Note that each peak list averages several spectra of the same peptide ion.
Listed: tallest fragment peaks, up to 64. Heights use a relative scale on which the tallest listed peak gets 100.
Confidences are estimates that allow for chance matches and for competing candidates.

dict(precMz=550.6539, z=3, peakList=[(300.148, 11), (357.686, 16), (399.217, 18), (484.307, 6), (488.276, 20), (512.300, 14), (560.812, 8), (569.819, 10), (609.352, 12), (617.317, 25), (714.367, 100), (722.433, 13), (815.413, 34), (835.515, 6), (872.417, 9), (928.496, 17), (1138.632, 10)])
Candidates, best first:
#1 ALDVIPLLTPEVVDR (99%)
Modified residues: none
Calculated mass: 1648.9400 Da
Cleavages seen: 9 of 14
Stretches of unproven order: A1-D3, V12-R15
Assigned peaks:
mz,ion
714.367,y6
815.413,y7
617.317,y5
488.276,y4
399.217,b4
928.496,y8
357.686,y6^2
512.300,b5
722.433,b7
609.352,b6
300.148,b3
1138.632,y10
569.819,y10^2
560.812,y10-H2O^2
484.307,a5
835.515,b8

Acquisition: The sample under study is from Zea mays. Dissociation method: CID.